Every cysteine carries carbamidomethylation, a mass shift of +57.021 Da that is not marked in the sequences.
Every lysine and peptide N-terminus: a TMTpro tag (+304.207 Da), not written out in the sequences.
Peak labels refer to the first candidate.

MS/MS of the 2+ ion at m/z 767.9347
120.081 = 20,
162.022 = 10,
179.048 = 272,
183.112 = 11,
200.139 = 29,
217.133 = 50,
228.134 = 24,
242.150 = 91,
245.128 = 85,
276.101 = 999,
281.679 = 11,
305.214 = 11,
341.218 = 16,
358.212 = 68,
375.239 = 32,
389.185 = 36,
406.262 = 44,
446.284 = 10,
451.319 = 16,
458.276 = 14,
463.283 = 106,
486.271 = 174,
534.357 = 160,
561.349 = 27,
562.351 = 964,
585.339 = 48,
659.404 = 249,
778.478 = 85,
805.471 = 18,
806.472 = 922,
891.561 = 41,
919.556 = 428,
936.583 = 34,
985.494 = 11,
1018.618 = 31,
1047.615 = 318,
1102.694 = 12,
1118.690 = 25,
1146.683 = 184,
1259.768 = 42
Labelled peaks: 120.081 (Imm-F), 179.048 (y1), 200.139 (internal-QV-CO), 217.133 (internal-PF-CO), 228.134 (internal-QV), 242.150 (internal-LQ), 245.128 (internal-PF), 276.101 (y2), 305.214 (cleaved tag), 341.218 (internal-LQV), 358.212 (internal-PFL), 389.185 (y3), 406.262 (b1), 463.283 (b2), 486.271 (internal-PFLQ), 534.357 (a3), 562.351 (b3), 585.339 (internal-PFLQV), 659.404 (b4), 778.478 (a5), 806.472 (b5), 891.561 (a6), 919.556 (b6), 1047.615 (b7), 1118.690 (a8), 1146.683 (b8), 1259.768 (b9)
Proposed peptide: TGVPFLQVIPC
Probability: 99%
Also possible: none found
Modifications: only the fixed ones | Theoretical neutral mass: 1533.8550 Da | Matched intensity: 96% | Bonds covered: 10 of 10 | Protein: WD repeat domain 11 (Wdr11, A0A8I6ACB1) | Location: 287-297 | Protein's organism: Rattus norvegicus | Neutral mass: 1533.855 Da | Specificity: one end was not made by the enzyme | Order not fixed by the main ion series: none

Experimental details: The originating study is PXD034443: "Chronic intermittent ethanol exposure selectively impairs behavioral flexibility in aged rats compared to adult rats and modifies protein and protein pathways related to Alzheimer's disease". Species: Rattus norvegicus. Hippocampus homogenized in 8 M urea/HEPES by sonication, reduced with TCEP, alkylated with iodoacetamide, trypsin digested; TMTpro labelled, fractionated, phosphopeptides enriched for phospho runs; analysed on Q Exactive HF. The sample: material: hippocampus; time: aged (70 weeks old at start); tmt mix: ethanol gavage and water gavage rats; fraction: 16. Proteolytic enzyme: trypsin. Spectra from Q Exactive HF.